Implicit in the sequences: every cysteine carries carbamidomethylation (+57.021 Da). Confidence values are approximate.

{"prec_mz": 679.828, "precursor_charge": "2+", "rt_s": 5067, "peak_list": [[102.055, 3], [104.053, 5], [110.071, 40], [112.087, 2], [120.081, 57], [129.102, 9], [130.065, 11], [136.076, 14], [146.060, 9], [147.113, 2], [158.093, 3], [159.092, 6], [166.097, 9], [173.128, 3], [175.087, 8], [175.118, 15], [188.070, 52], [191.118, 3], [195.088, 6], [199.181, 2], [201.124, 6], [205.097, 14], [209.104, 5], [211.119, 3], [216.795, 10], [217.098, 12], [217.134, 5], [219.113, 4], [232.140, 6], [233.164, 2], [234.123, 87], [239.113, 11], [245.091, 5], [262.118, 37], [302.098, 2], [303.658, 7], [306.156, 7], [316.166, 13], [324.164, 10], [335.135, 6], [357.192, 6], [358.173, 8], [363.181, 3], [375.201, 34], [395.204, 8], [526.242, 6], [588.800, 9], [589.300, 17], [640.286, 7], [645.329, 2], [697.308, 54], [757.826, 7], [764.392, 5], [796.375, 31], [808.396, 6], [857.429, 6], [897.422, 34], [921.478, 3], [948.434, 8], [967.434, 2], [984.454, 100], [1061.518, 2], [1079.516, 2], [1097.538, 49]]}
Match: NFLSTVGNYMGR
Certainty: confident, 99%
Formula: C59H91N17O18S | Theoretical neutral mass: 1357.6449 Da | Share of listed intensity explained: 63% | Bond coverage: 10 of 11 | Neutral mass: 1357.641 Da | Order not shown by the fragments: N1-F2
Explained peaks: y1+ (175.118), y2+ (232.140), y3+ (363.181), y4+ (526.242), y5+ (640.286), y6+ (697.308), y7+ (796.375), y8+ (897.422), y9+ (984.454), y10+ (1097.538), b2+ (262.118), b3+ (375.201), y1-NH3+ (158.093), y9-NH3+ (967.434), b2-NH3+ (245.091), b3-H2O+ (357.192), b3-NH3+ (358.173), b6-NH3+ (645.329), a2+ (234.123), LS-CO internal (173.128), LS internal (201.124), GNY internal (335.135), immonium M (104.053), immonium R-NH3 (112.087), immonium F (120.081), immonium Y (136.076)

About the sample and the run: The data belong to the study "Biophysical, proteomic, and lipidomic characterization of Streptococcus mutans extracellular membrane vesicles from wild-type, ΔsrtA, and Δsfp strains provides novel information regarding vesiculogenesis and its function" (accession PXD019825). The sample is from Streptococcus mutans serotype C. The proteins were cleaved with trypsin. Data were collected on Q Exactive HF.